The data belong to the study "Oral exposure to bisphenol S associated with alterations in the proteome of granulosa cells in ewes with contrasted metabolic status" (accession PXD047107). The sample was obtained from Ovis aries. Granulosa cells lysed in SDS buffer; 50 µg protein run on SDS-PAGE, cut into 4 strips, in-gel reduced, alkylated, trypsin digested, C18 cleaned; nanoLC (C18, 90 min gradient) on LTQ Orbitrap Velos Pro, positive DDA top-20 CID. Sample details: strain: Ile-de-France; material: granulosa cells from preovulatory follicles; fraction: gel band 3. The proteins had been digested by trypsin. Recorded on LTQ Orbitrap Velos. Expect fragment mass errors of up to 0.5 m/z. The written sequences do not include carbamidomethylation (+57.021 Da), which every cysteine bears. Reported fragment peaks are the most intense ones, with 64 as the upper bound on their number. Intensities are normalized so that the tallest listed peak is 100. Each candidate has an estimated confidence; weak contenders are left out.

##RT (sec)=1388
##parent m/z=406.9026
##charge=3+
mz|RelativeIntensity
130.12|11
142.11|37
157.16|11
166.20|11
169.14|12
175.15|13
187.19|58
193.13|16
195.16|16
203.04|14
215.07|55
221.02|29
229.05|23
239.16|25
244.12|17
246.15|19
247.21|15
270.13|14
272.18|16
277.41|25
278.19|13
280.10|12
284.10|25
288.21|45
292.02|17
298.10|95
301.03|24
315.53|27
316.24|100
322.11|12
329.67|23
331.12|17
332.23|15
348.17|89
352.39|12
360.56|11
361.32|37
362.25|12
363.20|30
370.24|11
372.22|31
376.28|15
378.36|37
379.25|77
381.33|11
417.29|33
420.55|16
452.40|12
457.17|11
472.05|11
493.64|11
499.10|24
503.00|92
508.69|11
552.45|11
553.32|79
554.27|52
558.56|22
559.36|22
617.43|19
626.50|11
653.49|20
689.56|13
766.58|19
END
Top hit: ITTHLVHELR
Confidence: 0.99
Modified residues: none
Chemical formula: C54H91N17O15
Monoisotopic mass: 1217.6881 Da
Precursor mass error: -1.7 ppm
Intensity explained: 31%
Bonds covered: 7 of 9
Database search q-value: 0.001
Precursor neutral mass: 1217.686 Da
Order not fixed by the main ion series: H4-V6
What each peak is: y1 at 175.15; a2 at 187.19; b2 at 215.07; y2 at 288.21; b3 at 316.24; y3 at 417.29; y7++ at 452.40; y8++ at 503.00; y9++ at 553.32; y4 at 554.27